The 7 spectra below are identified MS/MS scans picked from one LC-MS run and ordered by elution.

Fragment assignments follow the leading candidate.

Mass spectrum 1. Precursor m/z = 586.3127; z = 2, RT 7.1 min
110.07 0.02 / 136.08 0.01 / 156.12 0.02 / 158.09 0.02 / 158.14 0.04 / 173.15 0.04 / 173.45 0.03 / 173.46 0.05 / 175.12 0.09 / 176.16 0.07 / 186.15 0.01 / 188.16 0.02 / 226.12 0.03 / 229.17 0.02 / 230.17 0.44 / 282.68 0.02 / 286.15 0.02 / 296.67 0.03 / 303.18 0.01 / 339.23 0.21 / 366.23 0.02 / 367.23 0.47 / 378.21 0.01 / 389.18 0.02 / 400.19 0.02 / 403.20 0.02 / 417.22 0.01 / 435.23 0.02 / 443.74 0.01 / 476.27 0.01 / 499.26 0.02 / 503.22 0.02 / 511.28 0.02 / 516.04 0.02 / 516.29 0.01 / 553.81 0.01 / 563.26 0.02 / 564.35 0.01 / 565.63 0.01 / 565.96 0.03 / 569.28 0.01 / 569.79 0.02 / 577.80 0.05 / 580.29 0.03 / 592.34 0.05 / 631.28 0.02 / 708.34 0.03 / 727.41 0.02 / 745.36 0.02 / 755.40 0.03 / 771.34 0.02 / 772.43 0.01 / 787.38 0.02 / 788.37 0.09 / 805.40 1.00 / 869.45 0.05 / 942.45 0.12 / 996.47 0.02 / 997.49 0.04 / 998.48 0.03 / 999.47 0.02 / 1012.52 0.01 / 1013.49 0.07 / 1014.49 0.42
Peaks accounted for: y1 175.12, y2 303.18, y3 417.22, y4 580.29, y5 708.34, y6 805.40, y6^2 403.20, b1 367.23, b3 592.34, b4 755.40, b4^2 378.21, b5 869.45, b5^2 435.23, b6^2 499.26, y1-17 158.09, y2-17 286.15, y3-17 400.19, y4-17 563.26, y6-17 788.37, a1 339.23, a3 564.35, a4 727.41, precursor-17^2 577.80, int PQ 226.12, int PQY 389.18, int PQYN 503.22, int PQYNQ 631.28, imm(H) 110.07, imm(Y) 136.08, cleaved tag 230.17
Candidate: (tmt)-HPQYNQR
Confidence in the match: 99%
Other possibilities: none close
Calculated monoisotopic mass: 1170.6097 Da

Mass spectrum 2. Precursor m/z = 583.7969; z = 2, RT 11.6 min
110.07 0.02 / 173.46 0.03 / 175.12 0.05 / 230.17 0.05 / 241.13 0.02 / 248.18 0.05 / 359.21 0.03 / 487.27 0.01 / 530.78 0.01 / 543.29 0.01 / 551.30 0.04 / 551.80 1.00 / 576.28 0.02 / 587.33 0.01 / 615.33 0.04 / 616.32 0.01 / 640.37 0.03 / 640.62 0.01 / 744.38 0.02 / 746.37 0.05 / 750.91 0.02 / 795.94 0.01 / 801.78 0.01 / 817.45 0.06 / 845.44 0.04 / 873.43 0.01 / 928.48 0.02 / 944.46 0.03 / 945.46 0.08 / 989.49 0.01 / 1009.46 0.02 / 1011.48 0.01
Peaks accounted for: y1 175.12, b1 359.21, b2 487.27, b3 615.33, b4 746.37, b5 845.44, y5-64 616.32, y6-64 744.38, b6-64 928.48, a3 587.33, a5 817.45, precursor-64^2 551.80, cleaved tag 230.17
Candidate: (tmt)-EQQMVM(ox)R
Confidence in the match: 90%
Other possibilities: none close
Calculated monoisotopic mass: 1165.5787 Da

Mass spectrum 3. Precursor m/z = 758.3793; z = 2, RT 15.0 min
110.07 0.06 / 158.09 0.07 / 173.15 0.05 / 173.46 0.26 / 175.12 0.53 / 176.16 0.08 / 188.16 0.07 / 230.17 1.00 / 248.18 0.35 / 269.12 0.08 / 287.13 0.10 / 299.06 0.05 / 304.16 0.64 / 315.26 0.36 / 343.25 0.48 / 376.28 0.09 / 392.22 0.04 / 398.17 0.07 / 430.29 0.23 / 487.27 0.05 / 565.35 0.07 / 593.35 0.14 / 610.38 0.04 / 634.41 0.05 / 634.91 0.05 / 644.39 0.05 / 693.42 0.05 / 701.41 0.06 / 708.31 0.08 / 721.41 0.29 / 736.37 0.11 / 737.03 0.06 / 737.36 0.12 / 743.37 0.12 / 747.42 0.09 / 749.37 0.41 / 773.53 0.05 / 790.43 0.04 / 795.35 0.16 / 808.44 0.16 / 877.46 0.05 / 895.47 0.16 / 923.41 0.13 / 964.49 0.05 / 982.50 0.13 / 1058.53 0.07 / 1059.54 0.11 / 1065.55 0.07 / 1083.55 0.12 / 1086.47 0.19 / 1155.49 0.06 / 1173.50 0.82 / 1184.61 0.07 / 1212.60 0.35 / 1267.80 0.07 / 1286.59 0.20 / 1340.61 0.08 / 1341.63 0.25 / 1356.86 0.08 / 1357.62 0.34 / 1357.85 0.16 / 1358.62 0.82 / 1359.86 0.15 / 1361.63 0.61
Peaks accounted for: y1 175.12, y2 304.16, y6 708.31, y7 795.35, y8 923.41, y9 1086.47, y10 1173.50, b1 343.25, b2 430.29, b3 593.35, b4 721.41, b5 808.44, b6 895.47, b7 982.50, b8 1083.55, b9 1212.60, b10 1341.63, y1-17 158.09, y2-17 287.13, y10-18 1155.49, b5-18 790.43, b6-18 877.46, b7-18 964.49, b8-18 1065.55, a1 315.26, a3 565.35, a4 693.42, precursor-18^2 749.37, cleaved tag 230.17
Candidate: (tmt)-ISYQSSSTEER
Confidence in the match: 99%
Other possibilities: none close
Calculated monoisotopic mass: 1514.7416 Da

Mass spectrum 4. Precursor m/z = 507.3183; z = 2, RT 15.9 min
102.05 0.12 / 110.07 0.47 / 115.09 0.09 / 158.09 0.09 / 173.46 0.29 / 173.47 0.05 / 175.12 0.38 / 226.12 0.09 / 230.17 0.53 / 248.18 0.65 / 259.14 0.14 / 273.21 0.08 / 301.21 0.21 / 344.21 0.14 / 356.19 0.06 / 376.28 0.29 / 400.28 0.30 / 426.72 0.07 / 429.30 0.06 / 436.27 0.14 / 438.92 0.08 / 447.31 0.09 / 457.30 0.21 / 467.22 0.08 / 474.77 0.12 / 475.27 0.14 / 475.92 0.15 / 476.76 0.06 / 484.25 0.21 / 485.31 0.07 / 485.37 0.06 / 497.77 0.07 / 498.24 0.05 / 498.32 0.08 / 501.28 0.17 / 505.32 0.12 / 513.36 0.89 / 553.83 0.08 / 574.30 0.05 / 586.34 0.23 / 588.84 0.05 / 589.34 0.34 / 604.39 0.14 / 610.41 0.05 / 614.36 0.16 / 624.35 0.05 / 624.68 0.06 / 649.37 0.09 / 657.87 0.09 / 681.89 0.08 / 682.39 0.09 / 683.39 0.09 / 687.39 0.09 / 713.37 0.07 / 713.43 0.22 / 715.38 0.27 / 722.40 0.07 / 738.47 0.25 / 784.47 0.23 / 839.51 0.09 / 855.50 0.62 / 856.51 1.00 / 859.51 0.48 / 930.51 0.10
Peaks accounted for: y1 175.12, y4 501.28, y5 614.36, y6 713.43, b1 301.21, b2 400.28, b3 513.36, b4 610.41, b5 738.47, b6 839.51, y1-17 158.09, y2-17 259.14, y4-17 484.25, a1 273.21, a3 485.37, precursor-18^2 498.32, cleaved tag 230.17
Candidate: (tmt)-AVLPQTR
Confidence in the match: 99%
Other possibilities: none close
Calculated monoisotopic mass: 1012.6232 Da

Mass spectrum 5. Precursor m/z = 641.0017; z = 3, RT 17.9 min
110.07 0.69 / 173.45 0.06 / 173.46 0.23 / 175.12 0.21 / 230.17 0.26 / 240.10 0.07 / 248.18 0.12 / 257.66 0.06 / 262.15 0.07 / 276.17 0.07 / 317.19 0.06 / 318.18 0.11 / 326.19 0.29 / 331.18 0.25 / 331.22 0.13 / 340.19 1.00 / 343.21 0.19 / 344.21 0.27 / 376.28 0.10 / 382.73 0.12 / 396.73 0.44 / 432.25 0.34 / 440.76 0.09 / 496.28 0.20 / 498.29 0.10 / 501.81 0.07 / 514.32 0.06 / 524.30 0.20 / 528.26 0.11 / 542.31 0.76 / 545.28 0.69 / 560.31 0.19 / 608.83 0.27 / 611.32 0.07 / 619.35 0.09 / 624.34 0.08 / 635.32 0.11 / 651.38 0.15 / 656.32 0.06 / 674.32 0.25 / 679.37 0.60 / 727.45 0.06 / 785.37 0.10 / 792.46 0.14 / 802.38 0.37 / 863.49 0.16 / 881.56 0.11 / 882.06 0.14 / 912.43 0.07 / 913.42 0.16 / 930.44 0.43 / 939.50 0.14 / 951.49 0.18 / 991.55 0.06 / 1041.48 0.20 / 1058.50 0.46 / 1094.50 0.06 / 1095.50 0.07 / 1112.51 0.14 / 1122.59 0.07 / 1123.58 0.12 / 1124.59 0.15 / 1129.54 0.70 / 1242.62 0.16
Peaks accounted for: y1 175.12, y2 262.15, y4 545.28, y5 674.32, y6 802.38, y7 930.44, y8 1058.50, y9 1129.54, y10 1242.62, b1 344.21, b3 542.31, b4 679.37, b4^2 340.19, b5 792.46, b5^2 396.73, b6 863.49, b6^2 432.25, b7 991.55, b7^2 496.28, b8^2 560.31, b9^2 624.34, y4-17 528.26, y5-18 656.32, y7-18 912.43, y7-17 913.42, y8-17 1041.48, y9-17 1112.51, b3-18 524.30, b4-18^2 331.18, a3 514.32, a4 651.38, precursor-17^3 635.32, imm(H) 110.07, cleaved tag 230.17
Candidate: (tmt)-NPTHLAQQQEPWSR
Confidence in the match: 99%
Other possibilities: none close
Calculated monoisotopic mass: 1919.9805 Da

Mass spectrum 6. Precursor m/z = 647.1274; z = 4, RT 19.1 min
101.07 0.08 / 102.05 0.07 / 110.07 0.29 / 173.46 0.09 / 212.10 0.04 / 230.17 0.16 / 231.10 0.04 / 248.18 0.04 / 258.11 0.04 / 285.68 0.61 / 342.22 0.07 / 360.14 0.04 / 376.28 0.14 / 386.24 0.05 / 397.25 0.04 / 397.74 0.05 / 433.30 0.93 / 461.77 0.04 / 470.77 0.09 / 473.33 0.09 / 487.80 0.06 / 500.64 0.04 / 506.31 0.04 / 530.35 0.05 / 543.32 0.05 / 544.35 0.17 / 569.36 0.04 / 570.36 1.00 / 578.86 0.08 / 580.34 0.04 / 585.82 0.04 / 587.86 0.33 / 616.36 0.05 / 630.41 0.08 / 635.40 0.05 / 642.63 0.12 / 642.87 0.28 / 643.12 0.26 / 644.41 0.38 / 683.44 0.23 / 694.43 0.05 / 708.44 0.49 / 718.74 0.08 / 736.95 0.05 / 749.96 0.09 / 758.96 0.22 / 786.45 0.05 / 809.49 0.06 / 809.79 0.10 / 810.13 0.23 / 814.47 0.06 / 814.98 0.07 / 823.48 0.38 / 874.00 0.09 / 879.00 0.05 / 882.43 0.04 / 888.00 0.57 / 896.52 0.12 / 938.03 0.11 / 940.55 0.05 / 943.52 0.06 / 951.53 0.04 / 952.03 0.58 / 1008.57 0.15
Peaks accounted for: y1 376.28, y2 433.30, y3 570.36, y3^2 285.68, y4 683.44, y4^2 342.22, y6 940.55, y6^2 470.77, y8^2 585.82, b6^2 487.80, b7^2 544.35, b8^2 587.86, b9^2 644.41, b10^2 708.44, b11^2 758.96, b12^2 823.48, b13^2 888.00, b14^2 952.03, b15^2 1008.57, y5-17^2 397.74, y6-18^2 461.77, b8-18^2 578.86, b9-18^2 635.40, b11-18^2 749.96, b12-18^2 814.47, b13-18^2 879.00, b14-17^2 943.52, precursor-18^4 642.63, precursor-17^4 642.87, int TE 231.10, int EQ 258.11, int TEE 360.14, imm(Q) 101.07, imm(E) 102.05, imm(H) 110.07, cleaved tag 230.17, precursor-17^4 iso1 643.12, b12-18^2 iso1 814.98
Candidate: (tmt)-GVSK(tmt)GSISIQTEEQIHGK(tmt)
Confidence in the match: 99%
Other possibilities: none close
Calculated monoisotopic mass: 2584.4793 Da

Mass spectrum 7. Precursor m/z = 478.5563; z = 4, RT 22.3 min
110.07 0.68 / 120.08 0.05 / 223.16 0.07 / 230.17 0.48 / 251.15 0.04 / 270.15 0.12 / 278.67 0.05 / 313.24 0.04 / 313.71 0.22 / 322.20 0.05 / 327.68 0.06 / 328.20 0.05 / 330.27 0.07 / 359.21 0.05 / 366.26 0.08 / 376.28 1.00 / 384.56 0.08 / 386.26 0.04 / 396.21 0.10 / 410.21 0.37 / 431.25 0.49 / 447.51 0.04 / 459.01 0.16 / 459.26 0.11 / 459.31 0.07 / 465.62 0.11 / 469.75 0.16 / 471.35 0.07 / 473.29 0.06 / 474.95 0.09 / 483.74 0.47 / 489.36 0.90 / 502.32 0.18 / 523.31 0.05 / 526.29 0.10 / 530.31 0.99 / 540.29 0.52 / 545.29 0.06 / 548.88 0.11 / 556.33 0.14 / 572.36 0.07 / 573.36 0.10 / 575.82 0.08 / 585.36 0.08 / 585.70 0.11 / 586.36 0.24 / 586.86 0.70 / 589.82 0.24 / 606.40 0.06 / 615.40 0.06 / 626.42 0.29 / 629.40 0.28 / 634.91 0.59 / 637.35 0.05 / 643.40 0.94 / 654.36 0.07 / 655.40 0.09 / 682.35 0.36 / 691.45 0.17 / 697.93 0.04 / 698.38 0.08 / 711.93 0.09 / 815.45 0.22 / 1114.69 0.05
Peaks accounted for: y1 376.28, y2 489.36, y3 626.42, y3^2 313.71, y5^2 548.88, y5^3 366.26, y6^2 606.40, y7^2 634.91, y8^2 691.45, b2 431.25, b3 530.31, b4 643.40, b6 815.45, b7^2 586.86, b9^2 711.93, b9^3 474.95, y2-18 471.35, a3 502.32, a4 615.40, int LH-28 223.16, int LH 251.15, int DK(tmt) 473.29, imm(H) 110.07, cleaved tag 230.17
Candidate: (tmt)-SNVLGDK(tmt)LHIK(tmt)
Confidence in the match: 99%
Other possibilities: none close
Calculated monoisotopic mass: 1910.1922 Da

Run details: The sample under study is from Homo sapiens. Sample conditions: material: sperm from semen; clinical group: normal. Peptides were generated by digestion with trypsin. MS2 spectra: HCD, acquired on Orbitrap Fusion.